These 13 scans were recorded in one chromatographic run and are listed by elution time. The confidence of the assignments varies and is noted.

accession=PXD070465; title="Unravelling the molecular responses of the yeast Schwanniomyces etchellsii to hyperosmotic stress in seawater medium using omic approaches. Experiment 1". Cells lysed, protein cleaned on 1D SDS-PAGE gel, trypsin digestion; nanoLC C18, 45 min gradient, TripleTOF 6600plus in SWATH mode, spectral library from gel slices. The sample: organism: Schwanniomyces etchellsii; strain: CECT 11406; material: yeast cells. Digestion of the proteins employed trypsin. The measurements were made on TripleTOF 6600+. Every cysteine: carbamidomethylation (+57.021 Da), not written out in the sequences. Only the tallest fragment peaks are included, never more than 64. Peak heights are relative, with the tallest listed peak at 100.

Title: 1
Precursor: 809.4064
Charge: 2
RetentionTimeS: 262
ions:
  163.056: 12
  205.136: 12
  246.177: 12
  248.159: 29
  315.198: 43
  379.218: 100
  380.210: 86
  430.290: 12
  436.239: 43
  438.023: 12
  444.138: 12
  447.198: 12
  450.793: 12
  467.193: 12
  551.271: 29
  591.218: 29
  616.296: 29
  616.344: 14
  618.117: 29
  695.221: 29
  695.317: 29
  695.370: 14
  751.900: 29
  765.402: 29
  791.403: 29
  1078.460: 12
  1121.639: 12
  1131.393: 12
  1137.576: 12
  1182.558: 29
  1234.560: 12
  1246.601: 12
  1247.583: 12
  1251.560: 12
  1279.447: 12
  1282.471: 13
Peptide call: KVSGHQDTTLDSTTK
Match probability: 0.90
Alternative assignments: none found
Monoisotopic mass: 1616.8006 Da; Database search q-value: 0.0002; Precursor neutral mass: 1616.798 Da; Order not shown by the fragments: K1-S3, H5-T8, T9-L10, S12-T13, T14-K15
Peak identities: {"248.159": "y2", "315.198": "b3", "436.239": "y4", "551.271": "y5", "765.402": "y7", "1182.558": "b11", "1246.601": "y11"}

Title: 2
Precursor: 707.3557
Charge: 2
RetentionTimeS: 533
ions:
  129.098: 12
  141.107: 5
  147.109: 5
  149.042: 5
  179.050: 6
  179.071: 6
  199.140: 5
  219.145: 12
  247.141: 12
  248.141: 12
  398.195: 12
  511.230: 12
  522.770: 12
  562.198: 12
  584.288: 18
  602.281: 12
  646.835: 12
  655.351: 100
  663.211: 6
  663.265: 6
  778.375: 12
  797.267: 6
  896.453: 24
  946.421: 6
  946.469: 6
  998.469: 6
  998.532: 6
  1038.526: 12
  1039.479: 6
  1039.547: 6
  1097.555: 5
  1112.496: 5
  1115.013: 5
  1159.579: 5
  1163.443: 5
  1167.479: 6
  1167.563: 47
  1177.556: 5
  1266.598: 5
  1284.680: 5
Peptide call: FVEAAEASNYKGK
Match probability: 0.90
Alternative assignments: none found
Monoisotopic mass: 1412.6936 Da; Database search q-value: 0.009; Precursor neutral mass: 1412.697 Da; Order not shown by the fragments: F1-V2, E6-K13
Peak identities: {"247.141": "b2", "584.288": "y11²⁺", "896.453": "y8", "1038.526": "y10", "1167.563": "y11"}

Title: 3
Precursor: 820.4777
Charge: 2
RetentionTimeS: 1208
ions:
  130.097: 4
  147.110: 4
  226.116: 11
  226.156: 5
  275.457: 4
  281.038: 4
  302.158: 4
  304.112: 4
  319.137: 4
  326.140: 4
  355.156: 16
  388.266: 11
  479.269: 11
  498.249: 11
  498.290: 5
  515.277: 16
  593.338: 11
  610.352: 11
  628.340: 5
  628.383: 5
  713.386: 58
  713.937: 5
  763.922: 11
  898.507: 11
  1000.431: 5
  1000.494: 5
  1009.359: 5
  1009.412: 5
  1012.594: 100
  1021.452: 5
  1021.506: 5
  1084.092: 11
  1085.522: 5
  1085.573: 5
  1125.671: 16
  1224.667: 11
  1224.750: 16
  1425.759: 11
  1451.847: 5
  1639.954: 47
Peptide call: STLNVIPNNGTLLKR
Match probability: 0.90
Alternative assignments: none found
Monoisotopic mass: 1638.9417 Da; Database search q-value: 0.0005; Precursor neutral mass: 1638.941 Da; Order not shown by the fragments: S1-T2, L3-N4, P7-L12, L13-R15
Peak identities: {"498.249": "b5-NH3", "498.290": "y9-NH3²⁺", "515.277": "b5", "610.352": "b6-H2O", "898.507": "y8-NH3", "1012.594": "y9", "1125.671": "y10", "1224.667": "b12", "1224.750": "y11", "1451.847": "y13", "1639.954": "precursor"}

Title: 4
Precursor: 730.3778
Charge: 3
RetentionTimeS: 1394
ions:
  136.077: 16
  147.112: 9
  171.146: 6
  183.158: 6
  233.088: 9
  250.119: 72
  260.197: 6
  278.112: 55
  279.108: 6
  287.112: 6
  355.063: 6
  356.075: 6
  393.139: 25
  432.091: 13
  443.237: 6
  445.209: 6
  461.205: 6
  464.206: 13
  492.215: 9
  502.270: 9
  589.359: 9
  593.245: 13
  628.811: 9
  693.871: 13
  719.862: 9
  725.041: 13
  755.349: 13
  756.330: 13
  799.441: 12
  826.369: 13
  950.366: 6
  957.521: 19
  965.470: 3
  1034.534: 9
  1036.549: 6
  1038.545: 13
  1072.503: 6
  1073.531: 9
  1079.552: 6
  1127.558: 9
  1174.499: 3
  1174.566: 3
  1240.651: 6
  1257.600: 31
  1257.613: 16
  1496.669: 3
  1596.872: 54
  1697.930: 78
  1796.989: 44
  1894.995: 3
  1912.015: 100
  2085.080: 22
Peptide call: NYDVTPLPDRWKDSEILK
Match probability: 0.90
Alternative assignments: none found
Monoisotopic mass: 2188.1164 Da; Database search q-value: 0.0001; Precursor neutral mass: 2188.112 Da; Order not shown by the fragments: N1-Y2, P6-L7, P8-D13, S14-I16
Peak identities: {"136.077": "immonium Y", "147.112": "y1", "250.119": "a2", "260.197": "y2", "278.112": "b2", "393.139": "b3", "589.359": "y5", "693.871": "y11²⁺", "965.470": "b16²⁺", "1596.872": "y13", "1697.930": "y14", "1796.989": "y15", "1894.995": "y16-NH3", "1912.015": "y16"}

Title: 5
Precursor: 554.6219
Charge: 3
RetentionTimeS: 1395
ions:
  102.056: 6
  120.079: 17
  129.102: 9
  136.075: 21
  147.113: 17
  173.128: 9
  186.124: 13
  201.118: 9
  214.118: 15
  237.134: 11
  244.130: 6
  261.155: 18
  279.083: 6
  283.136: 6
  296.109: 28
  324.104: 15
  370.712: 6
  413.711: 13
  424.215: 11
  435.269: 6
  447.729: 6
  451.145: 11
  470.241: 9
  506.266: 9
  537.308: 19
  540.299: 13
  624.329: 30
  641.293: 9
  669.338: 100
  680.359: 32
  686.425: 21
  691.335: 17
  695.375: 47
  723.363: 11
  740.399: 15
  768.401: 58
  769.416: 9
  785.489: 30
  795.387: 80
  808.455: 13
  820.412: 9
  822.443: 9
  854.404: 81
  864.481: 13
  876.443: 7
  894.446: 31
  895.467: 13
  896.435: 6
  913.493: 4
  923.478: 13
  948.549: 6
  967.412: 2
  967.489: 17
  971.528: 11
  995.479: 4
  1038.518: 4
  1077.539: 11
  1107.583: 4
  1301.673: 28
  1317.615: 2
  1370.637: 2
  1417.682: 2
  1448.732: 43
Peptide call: GGVFSDKYIASIYNK
Match probability: 0.99
Alternative assignments: none found
Monoisotopic mass: 1660.8461 Da; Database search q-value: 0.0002; Precursor neutral mass: 1660.844 Da; Order not shown by the fragments: G1-V3, S5-K7
Peak identities: {"120.079": "immonium F", "129.102": "y1-H2O", "136.075": "immonium Y", "147.113": "y1", "186.124": "a3", "214.118": "b3", "244.130": "y2-NH3", "261.155": "y2", "424.215": "y3", "537.308": "y4", "624.329": "y5", "691.335": "b7", "695.375": "y6", "808.455": "y7", "854.404": "b8", "967.489": "b9", "971.528": "y8", "1038.518": "b10", "1301.673": "y11", "1448.732": "y12"}

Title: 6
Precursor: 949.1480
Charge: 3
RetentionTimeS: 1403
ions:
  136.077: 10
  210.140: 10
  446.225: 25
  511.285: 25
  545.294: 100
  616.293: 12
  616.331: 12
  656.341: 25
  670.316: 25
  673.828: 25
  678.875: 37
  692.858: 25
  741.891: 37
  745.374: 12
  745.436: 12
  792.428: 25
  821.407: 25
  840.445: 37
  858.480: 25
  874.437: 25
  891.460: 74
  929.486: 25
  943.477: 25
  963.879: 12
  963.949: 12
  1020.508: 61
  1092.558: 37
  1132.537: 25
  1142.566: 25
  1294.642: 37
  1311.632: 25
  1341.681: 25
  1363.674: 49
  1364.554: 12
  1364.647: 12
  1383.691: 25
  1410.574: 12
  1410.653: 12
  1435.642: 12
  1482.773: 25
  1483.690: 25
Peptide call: IKDHLLLEEEYVTNQEAFQPTEAK
Match probability: 0.90
Alternative assignments: none found
Monoisotopic mass: 2844.4182 Da; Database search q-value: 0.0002; Precursor neutral mass: 2844.422 Da; Order not shown by the fragments: I1-Y11, N14-Q15, A17-Q19, P20-K24
Peak identities: {"136.077": "immonium Y", "446.225": "y8²⁺", "545.294": "y5", "673.828": "y12-NH3²⁺", "741.891": "b12²⁺", "792.428": "b13²⁺", "840.445": "b14-H2O²⁺", "874.437": "y8-NH3", "891.460": "y8", "943.477": "precursor-NH3³⁺", "1020.508": "y9", "1142.566": "b19-NH3²⁺", "1363.674": "y12", "1383.691": "b11", "1482.773": "b12"}

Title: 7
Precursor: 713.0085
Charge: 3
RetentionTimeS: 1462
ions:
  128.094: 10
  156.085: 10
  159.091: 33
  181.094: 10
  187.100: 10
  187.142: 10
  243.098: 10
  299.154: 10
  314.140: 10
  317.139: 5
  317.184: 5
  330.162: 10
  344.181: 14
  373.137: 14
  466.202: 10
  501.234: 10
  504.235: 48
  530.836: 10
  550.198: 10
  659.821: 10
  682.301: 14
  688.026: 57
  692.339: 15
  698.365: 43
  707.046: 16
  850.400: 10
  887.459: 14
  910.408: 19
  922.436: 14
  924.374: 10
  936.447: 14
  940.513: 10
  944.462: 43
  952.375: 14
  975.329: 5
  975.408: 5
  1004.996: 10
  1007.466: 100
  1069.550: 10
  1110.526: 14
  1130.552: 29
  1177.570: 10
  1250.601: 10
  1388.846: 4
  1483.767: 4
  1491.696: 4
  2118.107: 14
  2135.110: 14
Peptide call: KDSETGLGVGWPAEETDFAK
Match probability: 0.60
Alternative assignments: something unlisted (prob. 0.40)
Precursor neutral mass: 2136.004 Da
Peak identities: {"159.091": "immonium W", "314.140": "b3-NH3", "504.235": "y9²⁺", "887.459": "b9", "910.408": "y8", "944.462": "b10", "1007.466": "y9", "1130.552": "b11"}

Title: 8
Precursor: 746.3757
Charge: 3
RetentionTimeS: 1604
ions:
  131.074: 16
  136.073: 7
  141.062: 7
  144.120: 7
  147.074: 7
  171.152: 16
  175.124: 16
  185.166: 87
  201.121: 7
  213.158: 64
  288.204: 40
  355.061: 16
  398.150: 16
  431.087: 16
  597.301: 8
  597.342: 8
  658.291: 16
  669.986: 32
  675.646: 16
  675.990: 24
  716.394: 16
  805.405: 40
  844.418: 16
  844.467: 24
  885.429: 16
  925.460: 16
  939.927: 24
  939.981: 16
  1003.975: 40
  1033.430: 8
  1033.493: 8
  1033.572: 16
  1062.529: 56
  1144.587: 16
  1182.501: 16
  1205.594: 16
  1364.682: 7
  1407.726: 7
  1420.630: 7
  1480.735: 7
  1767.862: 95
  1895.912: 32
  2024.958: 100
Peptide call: LVEQGTYEDVMKQEEGLLR
Match probability: 0.90
Alternative assignments: none found
Monoisotopic mass: 2236.1045 Da; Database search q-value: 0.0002; Precursor neutral mass: 2236.105 Da; Order not shown by the fragments: G5-T6, Y7-K12, E14-L17, L18-R19
Peak identities: {"185.166": "a2", "213.158": "b2", "288.204": "y2", "716.394": "y6", "805.405": "y13²⁺", "844.467": "y7", "1003.975": "y17-H2O²⁺", "1062.529": "y18²⁺", "1767.862": "y15", "1895.912": "y16", "2024.958": "y17"}

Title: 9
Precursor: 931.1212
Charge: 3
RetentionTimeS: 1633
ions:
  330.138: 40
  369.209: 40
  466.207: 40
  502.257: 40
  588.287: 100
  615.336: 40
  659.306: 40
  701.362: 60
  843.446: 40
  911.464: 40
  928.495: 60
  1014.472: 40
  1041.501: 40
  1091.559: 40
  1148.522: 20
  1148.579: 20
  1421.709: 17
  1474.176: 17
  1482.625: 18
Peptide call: LTTALDLDTNNTPEGSGYNILQNNGR
Match probability: 0.90
Alternative assignments: none found
Monoisotopic mass: 2790.3420 Da; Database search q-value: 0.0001; Precursor neutral mass: 2790.342 Da; Order not shown by the fragments: L1-D6, L7-D8, T9-S16, N19-I20, Q22-R26
Peak identities: {"369.209": "b4-H2O", "588.287": "y5", "615.336": "b6", "701.362": "y6", "843.446": "b8", "911.464": "y8-NH3", "928.495": "y8", "1041.501": "b10-NH3", "1091.559": "y9", "1148.579": "y10"}

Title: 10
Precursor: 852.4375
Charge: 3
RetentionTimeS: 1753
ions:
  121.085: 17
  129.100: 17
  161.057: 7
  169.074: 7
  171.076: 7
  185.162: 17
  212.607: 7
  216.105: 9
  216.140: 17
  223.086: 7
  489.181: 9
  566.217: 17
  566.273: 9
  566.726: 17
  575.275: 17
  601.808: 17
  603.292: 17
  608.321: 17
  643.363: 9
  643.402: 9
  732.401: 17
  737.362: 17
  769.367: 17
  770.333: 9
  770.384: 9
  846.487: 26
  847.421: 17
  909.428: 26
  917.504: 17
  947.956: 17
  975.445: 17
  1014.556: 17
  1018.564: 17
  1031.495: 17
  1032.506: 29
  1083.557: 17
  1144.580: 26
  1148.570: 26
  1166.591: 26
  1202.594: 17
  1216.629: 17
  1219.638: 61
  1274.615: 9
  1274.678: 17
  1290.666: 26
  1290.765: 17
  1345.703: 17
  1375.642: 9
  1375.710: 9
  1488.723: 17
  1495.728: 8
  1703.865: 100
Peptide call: SVQSDKTYVSAVANSTANALSSLNK
Match probability: 0.90
Alternative assignments: none found
Monoisotopic mass: 2554.2875 Da; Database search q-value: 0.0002; Precursor neutral mass: 2554.291 Da; Order not shown by the fragments: S1-Y8, V9-A11, N14-S15, A17-A19, L20-K25
Peak identities: {"575.275": "b11-NH3²⁺", "601.808": "y12-NH3²⁺", "769.367": "b15²⁺", "909.428": "b8", "917.504": "y9", "947.956": "b19²⁺", "1018.564": "y10", "1148.570": "b11-H2O", "1166.591": "b11", "1202.594": "y12-NH3", "1219.638": "y12", "1290.666": "y13"}

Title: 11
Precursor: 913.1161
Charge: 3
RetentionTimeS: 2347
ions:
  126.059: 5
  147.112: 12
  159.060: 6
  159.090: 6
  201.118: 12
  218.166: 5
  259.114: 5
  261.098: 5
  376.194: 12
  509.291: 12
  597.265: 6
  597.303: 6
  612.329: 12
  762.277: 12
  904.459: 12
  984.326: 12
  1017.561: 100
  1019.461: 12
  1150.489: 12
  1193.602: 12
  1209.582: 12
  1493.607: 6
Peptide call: SLVNPTYEDMEEQAIPLADIVDFK
Match probability: 0.60
Alternative assignments: something unlisted (prob. 0.40)
Precursor neutral mass: 2736.326 Da
Peak identities: {"147.112": "y1", "201.118": "b2", "509.291": "y9²⁺", "612.329": "b6", "1017.561": "y9", "1019.461": "b9", "1150.489": "b10"}

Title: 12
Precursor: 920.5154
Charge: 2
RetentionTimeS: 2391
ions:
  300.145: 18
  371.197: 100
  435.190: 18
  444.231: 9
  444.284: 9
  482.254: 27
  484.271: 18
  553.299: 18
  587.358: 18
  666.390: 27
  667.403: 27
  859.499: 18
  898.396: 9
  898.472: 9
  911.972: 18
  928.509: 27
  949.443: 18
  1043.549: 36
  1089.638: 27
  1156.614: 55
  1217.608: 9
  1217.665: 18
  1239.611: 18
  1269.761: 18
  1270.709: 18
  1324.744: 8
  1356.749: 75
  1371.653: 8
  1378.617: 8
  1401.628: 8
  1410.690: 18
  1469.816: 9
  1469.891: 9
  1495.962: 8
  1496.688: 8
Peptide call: ADLAISILDNNLLEAVR
Match probability: 0.90
Alternative assignments: none found
Monoisotopic mass: 1839.0102 Da; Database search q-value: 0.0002; Precursor neutral mass: 1839.016 Da; Order not shown by the fragments: A1-A4, S6-I7, N10-L12, L13-R17
Peak identities: {"371.197": "b4", "484.271": "b5", "553.299": "b6-H2O", "587.358": "y5", "666.390": "b7-H2O", "928.509": "y8", "1043.549": "y9", "1156.614": "y10", "1356.749": "y12", "1469.816": "y13"}

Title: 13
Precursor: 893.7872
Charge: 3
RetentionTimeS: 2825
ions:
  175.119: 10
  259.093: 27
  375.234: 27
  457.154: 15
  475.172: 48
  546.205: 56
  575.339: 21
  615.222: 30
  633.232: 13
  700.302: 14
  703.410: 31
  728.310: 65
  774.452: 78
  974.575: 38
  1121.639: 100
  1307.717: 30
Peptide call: [Acetyl]-SETDASILSAIDQGQFSLAQSLLSR
Match probability: 0.90
Alternative assignments: none found
Monoisotopic mass: 2678.3399 Da; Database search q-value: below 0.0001; Precursor neutral mass: 2678.340 Da; Order not shown by the fragments: S1-E2, T3-D4, I7-Q15, S17-L18, Q20-L22, L23-S24
Peak identities: {"175.119": "y1", "259.093": "b2", "375.234": "y3", "457.154": "b4-H2O", "475.172": "b4", "546.205": "b5", "615.222": "b6-H2O", "633.232": "b6", "703.410": "y6", "728.310": "b7-H2O", "774.452": "y7", "974.575": "y9", "1121.639": "y10"}